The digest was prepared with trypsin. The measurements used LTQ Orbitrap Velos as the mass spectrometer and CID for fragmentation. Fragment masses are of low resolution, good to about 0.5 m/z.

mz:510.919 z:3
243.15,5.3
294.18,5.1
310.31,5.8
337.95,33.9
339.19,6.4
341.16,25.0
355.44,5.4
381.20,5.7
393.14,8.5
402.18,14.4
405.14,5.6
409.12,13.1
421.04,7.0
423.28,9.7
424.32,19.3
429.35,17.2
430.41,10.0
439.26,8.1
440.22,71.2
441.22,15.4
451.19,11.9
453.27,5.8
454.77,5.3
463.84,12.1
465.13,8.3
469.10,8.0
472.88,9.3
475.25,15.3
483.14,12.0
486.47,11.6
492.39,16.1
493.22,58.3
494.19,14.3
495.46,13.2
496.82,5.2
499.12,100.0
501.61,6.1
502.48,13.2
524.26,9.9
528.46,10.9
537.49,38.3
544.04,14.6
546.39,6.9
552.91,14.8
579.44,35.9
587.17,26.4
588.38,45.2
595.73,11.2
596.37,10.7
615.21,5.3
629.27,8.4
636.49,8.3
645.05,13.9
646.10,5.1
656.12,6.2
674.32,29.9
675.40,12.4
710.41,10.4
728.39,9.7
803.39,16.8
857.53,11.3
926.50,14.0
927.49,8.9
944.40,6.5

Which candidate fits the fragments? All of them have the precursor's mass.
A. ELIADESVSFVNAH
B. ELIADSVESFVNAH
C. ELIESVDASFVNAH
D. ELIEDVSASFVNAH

Chosen: B (ELIADSVESFVNAH).

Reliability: 0.99
Matched peaks:
243.15: b2
294.18: y5++
337.95: y6++
341.16: y3
402.18: y7++
429.35: b8++
440.22: y4
441.22: y4 isotope
463.84: b9-H2O++
472.88: b9++
495.46: y9++
524.26: b5-H2O
537.49: b10-H2O++
546.39: b10++
552.91: y10++
579.44: y11-H2O++
588.38: y11++
595.73: b11++
629.27: b6
645.05: y12++
674.32: y6
675.40: y6 isotope
710.41: b7-H2O
728.39: b7
803.39: y7
857.53: b8
944.40: b9